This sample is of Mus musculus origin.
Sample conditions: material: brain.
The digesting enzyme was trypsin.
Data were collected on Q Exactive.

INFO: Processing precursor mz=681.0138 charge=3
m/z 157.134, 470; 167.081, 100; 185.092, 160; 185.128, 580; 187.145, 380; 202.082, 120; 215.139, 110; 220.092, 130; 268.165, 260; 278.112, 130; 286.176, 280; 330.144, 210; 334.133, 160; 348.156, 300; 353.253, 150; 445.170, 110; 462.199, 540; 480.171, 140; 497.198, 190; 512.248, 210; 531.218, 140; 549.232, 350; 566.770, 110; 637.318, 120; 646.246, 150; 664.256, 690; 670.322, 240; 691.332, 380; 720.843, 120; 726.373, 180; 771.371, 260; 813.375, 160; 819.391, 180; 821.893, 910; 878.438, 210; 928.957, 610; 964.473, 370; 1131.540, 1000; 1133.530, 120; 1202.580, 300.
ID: IATITTTHAPSQQGTQETR (99%)
Formula: C84H141N27O32
Theoretical neutral mass: 2040.0236 Da
Bonds covered: 11 of 18
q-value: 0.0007
From protein: Membrane-associated guanylate kinase, WW and PDZ domain-containing protein 1 (Magi1, Q6RHR9)
Residues whose order the peaks leave open: P10-Q12, G14-R19
Labelled peaks: a2 (157.134), int. PS-H2O (167.081), int. PS (185.092), b2 (185.128), int. TI-CO (187.145), int. TI (215.139), b3-H2O (268.165), b3 (286.176), y12++ (670.322), y6 (691.332), y13++ (720.843), y14++ (771.371), y15-NH3++ (813.375), y7 (819.391), y15++ (821.893), y16++ (878.438), y17++ (928.957), y18++ (964.473), y10 (1131.540), y11 (1202.580)